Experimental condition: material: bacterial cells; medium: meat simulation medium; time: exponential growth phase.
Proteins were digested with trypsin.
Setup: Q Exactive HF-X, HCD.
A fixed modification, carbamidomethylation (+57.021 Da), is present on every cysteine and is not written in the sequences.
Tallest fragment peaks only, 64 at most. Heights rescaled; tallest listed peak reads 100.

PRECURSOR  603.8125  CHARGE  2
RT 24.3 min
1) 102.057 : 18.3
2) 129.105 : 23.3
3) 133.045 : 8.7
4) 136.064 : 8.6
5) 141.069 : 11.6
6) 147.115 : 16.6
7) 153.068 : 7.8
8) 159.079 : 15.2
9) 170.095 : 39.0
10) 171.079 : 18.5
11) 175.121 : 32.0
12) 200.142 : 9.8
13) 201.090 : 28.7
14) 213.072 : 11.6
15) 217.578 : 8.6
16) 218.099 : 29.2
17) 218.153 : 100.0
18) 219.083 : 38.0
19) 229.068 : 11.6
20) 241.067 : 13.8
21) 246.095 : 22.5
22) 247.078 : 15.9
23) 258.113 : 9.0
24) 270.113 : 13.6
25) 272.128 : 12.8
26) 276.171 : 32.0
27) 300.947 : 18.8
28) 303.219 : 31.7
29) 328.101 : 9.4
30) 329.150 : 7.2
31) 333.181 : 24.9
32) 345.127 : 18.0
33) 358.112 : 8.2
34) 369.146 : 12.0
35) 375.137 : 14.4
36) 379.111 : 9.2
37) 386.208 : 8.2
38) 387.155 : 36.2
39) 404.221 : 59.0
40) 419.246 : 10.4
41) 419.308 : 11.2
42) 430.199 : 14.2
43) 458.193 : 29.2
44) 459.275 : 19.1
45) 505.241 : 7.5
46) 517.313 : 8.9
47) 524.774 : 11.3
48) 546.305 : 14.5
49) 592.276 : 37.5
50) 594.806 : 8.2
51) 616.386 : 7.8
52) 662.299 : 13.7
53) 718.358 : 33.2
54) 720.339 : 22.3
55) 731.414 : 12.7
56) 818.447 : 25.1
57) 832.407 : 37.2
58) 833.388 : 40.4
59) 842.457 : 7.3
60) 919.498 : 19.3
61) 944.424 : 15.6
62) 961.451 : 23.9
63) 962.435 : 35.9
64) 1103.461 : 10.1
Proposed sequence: GTETSDVVDKR [high]
Mods: none
Formula: C48H83N15O21
Monoisotopic mass: 1205.5888 Da
Error: +17.9 ppm
Explained intensity: 19%
Backbone bonds with an ion: 8 of 10
Source protein: Guanylate kinase (gmk, A0A1D2LYA5)
Matched peaks:
- 102.057: imm E
- 141.069: b_2-H2O
- 159.079: b_2
- 175.121: y_1
- 270.113: b_3-H2O
- 303.219: y_2
- 458.193: b_5-H2O
- 517.313: y_4
- 524.774: y_9^2
- 594.806: precursor-H2O^2
- 616.386: y_5
- 731.414: y_6
- 818.447: y_7
- 919.498: y_8